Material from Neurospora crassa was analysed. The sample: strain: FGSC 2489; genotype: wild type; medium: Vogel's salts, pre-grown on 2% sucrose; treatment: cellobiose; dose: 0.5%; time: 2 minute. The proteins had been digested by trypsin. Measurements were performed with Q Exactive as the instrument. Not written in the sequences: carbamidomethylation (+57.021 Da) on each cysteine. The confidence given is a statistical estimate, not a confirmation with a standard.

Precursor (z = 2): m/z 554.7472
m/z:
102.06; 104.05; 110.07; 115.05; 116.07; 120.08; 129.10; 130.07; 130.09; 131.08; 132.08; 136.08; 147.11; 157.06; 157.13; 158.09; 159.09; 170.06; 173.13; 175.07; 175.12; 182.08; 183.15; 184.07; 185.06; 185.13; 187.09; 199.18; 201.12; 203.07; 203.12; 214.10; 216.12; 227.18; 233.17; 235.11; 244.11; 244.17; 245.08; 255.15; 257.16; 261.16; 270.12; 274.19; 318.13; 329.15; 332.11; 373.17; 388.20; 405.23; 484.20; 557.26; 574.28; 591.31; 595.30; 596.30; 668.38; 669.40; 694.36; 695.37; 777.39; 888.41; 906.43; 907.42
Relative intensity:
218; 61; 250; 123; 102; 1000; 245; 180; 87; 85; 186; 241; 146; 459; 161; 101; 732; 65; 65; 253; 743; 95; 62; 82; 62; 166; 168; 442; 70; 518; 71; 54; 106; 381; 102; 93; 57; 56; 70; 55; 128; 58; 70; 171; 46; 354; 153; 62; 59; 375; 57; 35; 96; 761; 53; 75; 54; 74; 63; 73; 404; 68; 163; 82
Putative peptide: SDEWWMVR (high, 99%)
Modifications: none; Formula: C50H69N13O14S; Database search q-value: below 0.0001; From protein: Actin cytoskeleton-regulatory complex protein SLA1 (NCU02978, V5IRG8); Location: 426-433; Protein's organism: Neurospora crassa
Peaks accounted for:
y(4) 591.31
y(1) 175.12
imm W 159.09
b(2) 203.07
y(5) 777.39
y(3) 405.23
a(2) 175.07
imm E 102.06
y(2) 274.19
y(6) 906.43
b(3) 332.11
y(2)-NH3 257.16
y(1)-NH3 158.09
y(4)-NH3 574.28
int(DE) 245.08
int(WW) 373.17
b(2)-H2O 185.06
imm M 104.05
y(3)-NH3 388.20
int(WM) 318.13